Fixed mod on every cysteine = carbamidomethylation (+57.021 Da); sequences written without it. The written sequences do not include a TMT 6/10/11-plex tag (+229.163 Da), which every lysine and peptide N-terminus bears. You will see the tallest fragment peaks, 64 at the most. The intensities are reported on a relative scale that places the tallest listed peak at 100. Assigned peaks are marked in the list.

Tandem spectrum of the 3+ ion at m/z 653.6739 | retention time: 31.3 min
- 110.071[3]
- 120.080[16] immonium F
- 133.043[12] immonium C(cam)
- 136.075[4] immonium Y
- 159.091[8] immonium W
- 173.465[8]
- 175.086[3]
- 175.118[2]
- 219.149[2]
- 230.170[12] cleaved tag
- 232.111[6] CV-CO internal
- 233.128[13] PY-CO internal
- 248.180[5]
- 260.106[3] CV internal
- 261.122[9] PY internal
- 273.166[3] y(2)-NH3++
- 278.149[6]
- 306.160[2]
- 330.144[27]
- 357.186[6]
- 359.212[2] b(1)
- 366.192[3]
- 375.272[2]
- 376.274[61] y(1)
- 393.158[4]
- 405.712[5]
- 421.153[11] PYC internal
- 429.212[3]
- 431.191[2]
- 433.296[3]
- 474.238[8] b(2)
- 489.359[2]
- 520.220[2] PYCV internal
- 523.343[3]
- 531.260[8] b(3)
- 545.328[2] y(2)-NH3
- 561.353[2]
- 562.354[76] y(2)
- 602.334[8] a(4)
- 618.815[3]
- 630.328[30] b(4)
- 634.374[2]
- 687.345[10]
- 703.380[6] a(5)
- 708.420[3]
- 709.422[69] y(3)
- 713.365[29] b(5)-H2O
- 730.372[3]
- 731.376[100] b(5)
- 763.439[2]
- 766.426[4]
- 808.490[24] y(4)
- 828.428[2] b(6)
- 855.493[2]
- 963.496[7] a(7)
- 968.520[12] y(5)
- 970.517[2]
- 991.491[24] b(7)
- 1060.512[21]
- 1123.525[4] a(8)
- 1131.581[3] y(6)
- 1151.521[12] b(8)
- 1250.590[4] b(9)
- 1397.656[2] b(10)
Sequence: EDGVTPYCVFWK
Reliability: 0.99
Modified residues: only the fixed ones
Elemental formula: C86[13C]8H137N17[15N]2O24S
Theoretical neutral mass: 1958.0014 Da
Explained intensity: 80%
Backbone bonds with an ion: 11 of 11
From protein: Translationally-controlled tumor protein homolog (CTHT_0070020, G0SHH3)
Protein positions: 151-162
Measured neutral mass: 1958.000 Da
Residues whose order the peaks leave open: none

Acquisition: Sample from Thermochaetoides thermophila. Experimental condition: strain: CGMCC 3.17990; material: mycelium; medium: CCM medium; time: 3 days growth; temperature: 30, 50 and 55 °C mixed in one TMT set; fraction: 6. The proteins had been digested by trypsin. Run on Q Exactive Plus, fragmented with HCD.